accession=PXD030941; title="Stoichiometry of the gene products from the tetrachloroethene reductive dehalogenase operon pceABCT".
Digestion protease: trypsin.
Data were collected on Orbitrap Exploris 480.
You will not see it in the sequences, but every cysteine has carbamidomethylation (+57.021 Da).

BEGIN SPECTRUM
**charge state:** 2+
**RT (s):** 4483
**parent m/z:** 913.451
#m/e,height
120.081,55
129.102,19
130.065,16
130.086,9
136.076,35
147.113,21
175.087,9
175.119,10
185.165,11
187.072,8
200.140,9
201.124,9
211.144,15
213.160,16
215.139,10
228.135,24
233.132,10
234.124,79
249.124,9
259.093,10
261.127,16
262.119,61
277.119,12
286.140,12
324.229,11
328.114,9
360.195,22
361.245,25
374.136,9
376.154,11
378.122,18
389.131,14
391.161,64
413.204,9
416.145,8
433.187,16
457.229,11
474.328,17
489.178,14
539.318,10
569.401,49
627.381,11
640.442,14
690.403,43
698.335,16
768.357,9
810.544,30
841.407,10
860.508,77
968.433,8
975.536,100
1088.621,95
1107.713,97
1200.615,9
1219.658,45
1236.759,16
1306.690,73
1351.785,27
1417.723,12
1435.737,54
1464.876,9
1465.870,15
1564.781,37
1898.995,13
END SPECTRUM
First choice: NFEESMLDGLSELTIK (near certain)
Monoisotopic mass: 1824.8815 Da; Share of listed intensity explained: 59%; Order not fixed by the main ion series: N1-F2, G9-L10, S11-E12, T14-I15
Fragment assignments: y9 = 975.536, y10 = 1088.621, a2 = 234.124, y8 = 860.508, y12 = 1306.690, b3 = 391.161, b2 = 262.119, F immonium = 120.081, y13 = 1435.737, y11 = 1219.658, y6 = 690.403, y14 = 1564.781, y3 = 361.245, y1 = 147.113, y1-H2O = 129.102, y4 = 474.328, y13-H2O = 1417.723, internal-LDG = 286.140, internal-FE = 277.119, internal-LT = 215.139, internal-EE = 259.093, y1-NH3 = 130.086, internal-LS = 201.124, b3-NH3 = 374.136, internal-FE-CO = 249.124
Probably mixed in: VLM[Oxidation]LDEPSLGLAPLLVK, charge 2, m/z 912.53; its peaks: b2 = 213.160, b3 = 360.195, y5 = 569.401, y6 = 640.442, y8 = 810.544, y11 = 1107.713, y12 = 1236.759, y13 = 1351.785, y14 = 1464.876